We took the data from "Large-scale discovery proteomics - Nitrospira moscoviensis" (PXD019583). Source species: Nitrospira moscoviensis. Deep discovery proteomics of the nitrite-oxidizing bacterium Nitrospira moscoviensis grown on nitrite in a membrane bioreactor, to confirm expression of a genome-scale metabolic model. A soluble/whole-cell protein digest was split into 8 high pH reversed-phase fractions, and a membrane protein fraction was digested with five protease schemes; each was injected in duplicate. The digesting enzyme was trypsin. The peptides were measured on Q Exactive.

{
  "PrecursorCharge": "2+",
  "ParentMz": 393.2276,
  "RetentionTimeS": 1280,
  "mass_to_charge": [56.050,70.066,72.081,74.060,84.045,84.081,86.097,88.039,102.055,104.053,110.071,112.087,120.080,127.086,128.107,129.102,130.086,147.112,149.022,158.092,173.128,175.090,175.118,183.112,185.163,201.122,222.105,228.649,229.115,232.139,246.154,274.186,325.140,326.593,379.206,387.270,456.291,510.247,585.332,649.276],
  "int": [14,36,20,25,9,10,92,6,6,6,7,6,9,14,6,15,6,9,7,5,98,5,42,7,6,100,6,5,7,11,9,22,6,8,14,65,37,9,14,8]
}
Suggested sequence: SIEPLAR - 0.95
Calculated mass: 784.4443 Da; Explained intensity: 59%; Cleavages seen: 4 of 6; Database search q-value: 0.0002; Source protein: Putative ATP-dependent DNA helicase Lhr (NITMOv2_1042, A0A0K2G950); Location: 1312-1318; Taxon: Nitrospira moscoviensis
Assigned peaks: [(175.12, "y1"), (246.15, "y2"), (456.29, "y4"), (228.65, "y4^2"), (585.33, "y5"), (201.12, "b2"), (158.09, "y1-NH3"), (183.11, "b2-H2O"), (173.13, "a2"), (70.07, "Imm-P"), (84.05, "Imm-E-H2O"), (86.10, "Imm-L/I"), (102.06, "Imm-E"), (112.09, "Imm-R-NH3")]